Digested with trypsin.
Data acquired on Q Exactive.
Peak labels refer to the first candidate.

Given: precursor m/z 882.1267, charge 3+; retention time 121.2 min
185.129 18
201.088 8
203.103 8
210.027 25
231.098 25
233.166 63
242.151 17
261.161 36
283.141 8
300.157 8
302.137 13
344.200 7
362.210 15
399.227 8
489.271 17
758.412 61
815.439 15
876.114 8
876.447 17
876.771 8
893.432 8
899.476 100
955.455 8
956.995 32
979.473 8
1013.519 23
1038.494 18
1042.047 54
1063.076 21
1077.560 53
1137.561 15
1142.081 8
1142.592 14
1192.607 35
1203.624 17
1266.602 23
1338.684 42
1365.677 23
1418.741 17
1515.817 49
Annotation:
y5: 489.27
y9: 979.47
y13: 1418.74
y14 +P: 1515.82
y14++: 758.41
y15++ +N: 815.44
y17++ +PA: 899.48
y18++ +D: 957.00
y19++ +L: 1013.52
y20++ +G: 1042.05
y21++ +A: 1077.56
y22++ +E: 1142.08
y23++ +T: 1192.61
b2 +LF: 261.16
b3 +T: 362.21
b3-H2O: 344.20
a2: 233.17
prec-H2O+++: 876.11
prec-NH3+++: 876.45
int(EA): 201.09
int(TE-CO): 203.10
int(TE): 231.10
int(AGL): 242.15
int(PAN): 283.14
int(TEA): 302.14
y22++ isotope: 1142.59
Suggested sequence: LFTEAGLDPANPPKTLDEFVAAAEK
Estimated confidence: 90%
PTMs: none | Chemical formula: C120H186N28O39 | Explained intensity: 74% | Bonds covered: 12 of 24 | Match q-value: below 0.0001 | Observed mass: 2643.358 Da